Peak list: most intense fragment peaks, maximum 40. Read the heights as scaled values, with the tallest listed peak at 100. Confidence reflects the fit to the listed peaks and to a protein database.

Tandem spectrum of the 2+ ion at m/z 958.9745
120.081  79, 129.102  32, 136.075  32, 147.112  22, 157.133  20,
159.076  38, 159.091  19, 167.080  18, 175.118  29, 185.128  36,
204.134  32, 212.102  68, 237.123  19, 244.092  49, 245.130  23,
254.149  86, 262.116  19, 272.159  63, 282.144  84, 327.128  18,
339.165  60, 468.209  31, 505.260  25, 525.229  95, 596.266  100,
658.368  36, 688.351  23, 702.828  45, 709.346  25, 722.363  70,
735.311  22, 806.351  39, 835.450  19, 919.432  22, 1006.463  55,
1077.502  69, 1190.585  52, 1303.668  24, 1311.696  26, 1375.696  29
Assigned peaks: {"y1": 147.112, "y2": 204.134, "y5": 505.260, "y7": 735.311, "y8": 806.351, "y9": 919.432, "y10": 1006.463, "y11": 1077.502, "y12": 1190.585, "y13": 1303.668, "y1-H2O": 129.102, "b2-H2O": 282.144, "b3-H2O": 339.165, "b4-H2O": 468.209, "b5-H2O": 525.229, "b6-H2O": 596.266, "b7-H2O": 709.346, "a1": 159.076, "a2": 272.159, "int. AL-CO": 157.133, "int. AL": 185.128, "int. GEG": 244.092}
Proposed sequence: E(+57.02)LGEGALLASLADDTAEGK (prob. 0.50); alternatively ELGE(+57.02)GALLASLADDTAEGK (prob. 0.05); alternatively something else (prob. 0.45)
The doubt is over which residue is modified.

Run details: The proteins had been digested by trypsin. Tandem mass spectra were obtained on Q Exactive HF by means of HCD fragmentation.